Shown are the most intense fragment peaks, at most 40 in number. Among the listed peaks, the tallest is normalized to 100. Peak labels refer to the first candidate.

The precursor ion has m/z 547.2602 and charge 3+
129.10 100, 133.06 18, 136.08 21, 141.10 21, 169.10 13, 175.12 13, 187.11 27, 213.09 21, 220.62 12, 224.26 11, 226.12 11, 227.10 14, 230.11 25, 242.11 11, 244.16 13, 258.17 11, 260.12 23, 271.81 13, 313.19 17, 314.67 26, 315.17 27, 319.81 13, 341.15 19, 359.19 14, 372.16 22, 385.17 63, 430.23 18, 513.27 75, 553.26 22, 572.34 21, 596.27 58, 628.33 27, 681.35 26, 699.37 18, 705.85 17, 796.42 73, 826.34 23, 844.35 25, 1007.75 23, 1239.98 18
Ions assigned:
513.27: y5-H2O
796.42: y8
385.17: int(PTGE)
596.27: b7
628.33: y6
315.17: int(GEK)
187.11: y3++
681.35: y7-H2O
314.67: y6++
844.35: b9
826.34: b9-H2O
553.26: int(PAPTGE)
213.09: int(PD)
141.10: a2
699.37: y7
430.23: y4
169.10: b2
244.16: y2
242.11: int(SGP)
226.12: int(GPA)
Best candidate: APDSGPAM[+15.9949]TPAPTGEKP (99%)
Calculated monoisotopic mass: 1638.7559 Da | Mass error: +1.7 ppm

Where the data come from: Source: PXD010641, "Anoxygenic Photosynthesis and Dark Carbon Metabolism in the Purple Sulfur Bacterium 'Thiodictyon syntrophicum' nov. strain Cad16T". Source species: Candidatus Thiodictyon syntrophicum str. Cad16. Purple sulfur bacterium str. Cad16T cultures were incubated in dialysis bags in the Lake Cadagno chemocline for three months. Samples were taken during day (light) and night (dark) to compare the proteome by label-free quantitative proteomics. Sample details: strain: Cad16T; genome: GCA_002813775.1; material: cells from in situ dialysis bag culture; medium: autotrophic Pfennig's medium II; setting: Lake Cadagno chemocline, in situ. Cleavage enzyme: trypsin. Spectra were recorded on Q Exactive using HCD fragmentation.